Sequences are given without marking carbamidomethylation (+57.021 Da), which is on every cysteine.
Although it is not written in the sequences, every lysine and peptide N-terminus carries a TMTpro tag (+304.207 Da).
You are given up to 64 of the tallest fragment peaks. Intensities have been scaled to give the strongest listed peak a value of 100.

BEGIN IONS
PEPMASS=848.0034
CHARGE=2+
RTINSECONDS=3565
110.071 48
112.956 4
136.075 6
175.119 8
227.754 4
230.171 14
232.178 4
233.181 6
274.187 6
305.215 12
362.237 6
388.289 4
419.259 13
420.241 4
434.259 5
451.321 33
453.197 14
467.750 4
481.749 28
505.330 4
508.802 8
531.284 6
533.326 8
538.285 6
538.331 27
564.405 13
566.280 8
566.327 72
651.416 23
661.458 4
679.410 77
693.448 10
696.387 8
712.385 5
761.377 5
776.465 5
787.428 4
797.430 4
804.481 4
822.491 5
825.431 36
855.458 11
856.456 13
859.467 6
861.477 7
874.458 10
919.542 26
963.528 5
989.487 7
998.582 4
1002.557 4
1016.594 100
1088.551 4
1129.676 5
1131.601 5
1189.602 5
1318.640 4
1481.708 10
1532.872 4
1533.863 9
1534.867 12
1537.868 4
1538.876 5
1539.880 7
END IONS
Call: GGFLPPEEIK
Certainty: confident, 99%
Calculated monoisotopic mass: 1693.9900 Da; Matched intensity: 57%
Assignments: y1 +K (451.321); y2 +I (564.405); y3 +E (693.448); y4 +E (822.491); y5 +P (919.542); y6 +P (1016.594); y6 2+ (508.802); y7 +L (1129.676); b1 +G (362.237); b2 +G (419.259); b3 +F (566.327); b4 +L (679.410); b5 +P (776.465); b7 +PE (1002.557); b8 +E (1131.601); y4-H2O (804.481); y6-H2O (998.582); a3 (538.331); a4 (651.416); int. PPEE (453.197); int. PPEEI (566.280); tag ion (305.215)

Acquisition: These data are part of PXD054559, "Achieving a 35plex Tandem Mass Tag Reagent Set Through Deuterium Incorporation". The sample was obtained from Homo sapiens. Sample details: material: cells. Proteolysis: trypsin. Fragmentation technique: HCD.